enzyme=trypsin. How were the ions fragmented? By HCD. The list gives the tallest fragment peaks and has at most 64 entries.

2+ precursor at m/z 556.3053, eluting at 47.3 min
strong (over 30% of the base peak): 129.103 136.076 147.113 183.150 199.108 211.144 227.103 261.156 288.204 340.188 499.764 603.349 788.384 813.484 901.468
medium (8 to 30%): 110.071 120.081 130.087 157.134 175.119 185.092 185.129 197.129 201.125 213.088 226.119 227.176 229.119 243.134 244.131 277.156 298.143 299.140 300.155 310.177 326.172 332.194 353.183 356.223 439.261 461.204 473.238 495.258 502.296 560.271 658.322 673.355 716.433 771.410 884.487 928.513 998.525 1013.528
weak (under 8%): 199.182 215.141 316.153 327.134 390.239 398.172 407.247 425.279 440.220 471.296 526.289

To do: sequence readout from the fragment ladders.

Given a precursor m/z of 556.3053 and a charge of 2+, the neutral mass equals 1110.596 Da.

y ladder, starting at 19.018 for water plus a proton, read from the C-terminus:
y1 147.113: +128.095 = K
y2 310.177: +163.064 = Y
y3 473.238: +163.061 = Y
y4 560.271: +87.033 = S
y5 673.355: +113.084 = L/I
y6 788.384: +115.029 = D
y7 901.468: +113.084 = L/I
y8 998.525: +97.057 = P
Going from the last y ion to the whole peptide (MH+): 113.08 = L/I

Take a proton (1.007) as the start and read the b series from the N-terminus:
b2 211.144: +210.137 = a gap consistent with L/I + P
b4 439.261: +228.117 = a gap consistent with D + L/I, or E + V

matched_peptide = LPIDLSYYK; calculated_mass = 1110.596 Da. These steps cannot tell L from I.

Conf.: very high
Explained peaks:
| m/z | ion |
|---|---|
| 129.103 | y1-H2O |
| 130.087 | y1-NH3 |
| 136.076 | imm Y |
| 147.113 | y1 |
| 183.150 | a2 |
| 211.144 | b2 |
| 298.143 | int. DLS-H2O |
| 310.177 | y2 |
| 316.153 | int. DLS |
| 326.172 | int. PID |
| 439.261 | b4 |
| 473.238 | y3 |
| 499.764 | y8^2+ |
| 526.289 | int. PIDLS |
| 560.271 | y4 |
| 673.355 | y5 |
| 788.384 | y6 |
| 901.468 | y7 |
| 998.525 | y8 |
Likely co-fragmented peptide: LADPLTVDLR [z=2] - y1 175.119, b2 185.129, y2 288.204, b3 300.155, y4 502.296, y5 603.349, y6 716.433, y7 813.484, y8 928.513